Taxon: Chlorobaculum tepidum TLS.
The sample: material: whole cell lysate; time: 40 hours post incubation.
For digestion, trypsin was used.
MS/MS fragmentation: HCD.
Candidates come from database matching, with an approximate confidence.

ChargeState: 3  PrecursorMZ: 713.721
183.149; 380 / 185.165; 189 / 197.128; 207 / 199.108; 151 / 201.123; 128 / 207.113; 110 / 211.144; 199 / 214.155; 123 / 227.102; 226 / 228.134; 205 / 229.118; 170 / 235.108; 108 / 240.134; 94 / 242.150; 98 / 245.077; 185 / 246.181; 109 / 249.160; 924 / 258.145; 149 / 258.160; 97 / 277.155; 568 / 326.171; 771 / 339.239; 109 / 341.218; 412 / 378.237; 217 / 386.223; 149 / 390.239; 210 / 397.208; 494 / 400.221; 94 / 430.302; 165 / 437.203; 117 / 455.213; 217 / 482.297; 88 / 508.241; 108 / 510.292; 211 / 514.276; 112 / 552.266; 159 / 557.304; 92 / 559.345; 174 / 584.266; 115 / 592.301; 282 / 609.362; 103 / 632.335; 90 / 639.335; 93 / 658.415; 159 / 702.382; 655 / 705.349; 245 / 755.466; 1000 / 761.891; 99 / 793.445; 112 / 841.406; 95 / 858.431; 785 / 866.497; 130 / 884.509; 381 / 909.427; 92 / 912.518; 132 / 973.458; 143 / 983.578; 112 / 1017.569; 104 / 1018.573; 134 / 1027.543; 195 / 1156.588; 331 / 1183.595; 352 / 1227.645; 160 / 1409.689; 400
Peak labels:
mz,ion
246.181,y(2) +VK
430.302,y(4) +AI
559.345,y(5) +E
658.415,y(6) +V
755.466,y(7) +P
378.237,y(7)++
884.509,y(8) +E
983.578,y(9) +V
1227.645,y(11) +DE
235.108,b(2) +FS
702.382,b(6)
400.221,b(7)++ +P
912.518,b(8) +I
1027.543,b(9) +D
514.276,b(9)++
1156.588,b(10) +E
866.497,y(8)-H2O
207.113,a(2)
326.171,int. PID
339.239,int. KPI
397.208,int. PVEA
455.213,int. PIDE
510.292,int. PVEAI
609.362,int. PVEAIV
Sequence: FSEKPIPIDEVEPVEAIVK
Confidence: good
Runners-up: n/a
Mods: none
Chemical formula: C99H159N21O31
Calculated mass: 2138.1511 Da
Intensity explained: 42%
Backbone bonds with an ion: 12 of 18
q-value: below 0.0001
Protein's organism: Chlorobaculum tepidum
Neutral mass: 2138.141 Da
Stretches of unproven order: F1-S2, E3-I6, A16-I17, V18-K19